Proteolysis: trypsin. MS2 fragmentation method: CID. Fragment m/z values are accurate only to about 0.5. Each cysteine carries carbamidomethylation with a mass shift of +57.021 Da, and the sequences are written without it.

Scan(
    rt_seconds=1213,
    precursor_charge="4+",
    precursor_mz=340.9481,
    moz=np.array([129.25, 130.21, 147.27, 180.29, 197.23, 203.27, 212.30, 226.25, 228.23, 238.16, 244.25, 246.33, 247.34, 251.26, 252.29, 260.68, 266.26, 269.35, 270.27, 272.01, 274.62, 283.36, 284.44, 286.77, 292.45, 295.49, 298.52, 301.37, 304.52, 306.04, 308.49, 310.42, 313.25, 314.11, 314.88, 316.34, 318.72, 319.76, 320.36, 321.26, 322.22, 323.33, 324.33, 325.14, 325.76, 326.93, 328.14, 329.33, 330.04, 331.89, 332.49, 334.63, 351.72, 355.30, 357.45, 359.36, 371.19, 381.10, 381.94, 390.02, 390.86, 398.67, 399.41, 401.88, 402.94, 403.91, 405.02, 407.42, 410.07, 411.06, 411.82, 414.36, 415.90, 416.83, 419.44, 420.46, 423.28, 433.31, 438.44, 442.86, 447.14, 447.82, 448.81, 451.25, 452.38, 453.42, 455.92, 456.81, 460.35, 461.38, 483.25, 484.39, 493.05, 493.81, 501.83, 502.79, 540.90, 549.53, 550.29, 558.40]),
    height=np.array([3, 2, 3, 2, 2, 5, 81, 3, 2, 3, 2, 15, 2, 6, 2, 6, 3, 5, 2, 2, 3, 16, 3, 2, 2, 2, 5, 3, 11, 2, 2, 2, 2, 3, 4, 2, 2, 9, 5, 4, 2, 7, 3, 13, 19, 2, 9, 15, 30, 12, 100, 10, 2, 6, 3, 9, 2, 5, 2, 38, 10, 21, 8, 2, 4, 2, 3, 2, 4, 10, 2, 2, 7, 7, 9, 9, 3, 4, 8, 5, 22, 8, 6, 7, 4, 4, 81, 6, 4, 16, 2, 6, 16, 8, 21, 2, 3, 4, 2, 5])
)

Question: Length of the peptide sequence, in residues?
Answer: Its length is 12 residues.

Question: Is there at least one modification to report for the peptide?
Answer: No, none to report.

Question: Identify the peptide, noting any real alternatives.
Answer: LHSINQHATLVK
Assignment confidence: confident, 99%

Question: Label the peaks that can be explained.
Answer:
246.33	y2+
283.36	b5++
304.52	y8+++
334.63	y6++
359.36	y3+
398.67	y7++
455.92	y8++
460.35	y4+
501.83	b9++

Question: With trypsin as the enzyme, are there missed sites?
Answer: No, none.

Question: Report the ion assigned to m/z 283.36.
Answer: That peak, m/z 283.36, is b5++: the first 5 residues (LHSIN), charge 2+.